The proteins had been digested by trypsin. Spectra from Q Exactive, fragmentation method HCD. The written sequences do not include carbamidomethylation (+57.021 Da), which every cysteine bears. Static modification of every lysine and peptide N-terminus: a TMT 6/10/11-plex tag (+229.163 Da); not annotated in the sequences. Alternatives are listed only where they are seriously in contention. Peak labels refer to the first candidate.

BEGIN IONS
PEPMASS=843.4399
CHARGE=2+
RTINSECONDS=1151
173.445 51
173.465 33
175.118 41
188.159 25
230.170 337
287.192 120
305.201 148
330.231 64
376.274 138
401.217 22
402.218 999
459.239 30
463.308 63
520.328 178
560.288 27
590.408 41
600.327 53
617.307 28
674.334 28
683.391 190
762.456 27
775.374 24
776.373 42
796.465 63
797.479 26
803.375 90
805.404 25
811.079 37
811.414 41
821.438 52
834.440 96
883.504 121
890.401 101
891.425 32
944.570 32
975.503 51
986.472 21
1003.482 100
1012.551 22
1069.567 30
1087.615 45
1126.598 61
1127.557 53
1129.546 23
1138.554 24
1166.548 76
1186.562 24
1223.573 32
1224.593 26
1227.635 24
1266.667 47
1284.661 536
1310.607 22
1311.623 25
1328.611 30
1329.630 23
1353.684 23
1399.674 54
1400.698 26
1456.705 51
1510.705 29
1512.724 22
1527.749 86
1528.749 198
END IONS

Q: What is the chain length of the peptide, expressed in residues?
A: 13 residues.

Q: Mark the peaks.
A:
y1 +K	376.27
y2 +S	463.31
y3 +G	520.33
y4 +Y	683.39
y5 +I	796.47
y6 +S	883.50
y7 +E	1012.55
y8 +G	1069.57
y9 +G	1126.60
y10 +T	1227.64
y11 +G	1284.66
y12 +N(+0.98)	1399.67
b1 +G	287.19
b2 +N(+0.98)	402.22
b3 +G	459.24
b4 +T	560.29
b5 +G	617.31
b6 +G	674.33
b7 +E	803.38
b8 +S	890.40
b9 +I	1003.48
b10 +Y	1166.55
b11 +G	1223.57
b12 +S	1310.61
y11-H2O	1266.67
b9-NH3	986.47
a7	775.37
a10	1138.55
parent-H2O²⁺	834.44
intact tag	230.17

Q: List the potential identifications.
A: GN(+0.98)GTGGESIYGSK (confidence 0.99)

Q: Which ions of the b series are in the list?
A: b1, b2, b3, b4, b5, b6, b7, b8, b9, b10, b11 and b12.

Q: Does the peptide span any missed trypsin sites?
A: Count: 0.

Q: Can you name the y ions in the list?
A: y1, y2, y3, y4, y5, y6, y7, y8, y9, y10, y11 and y12.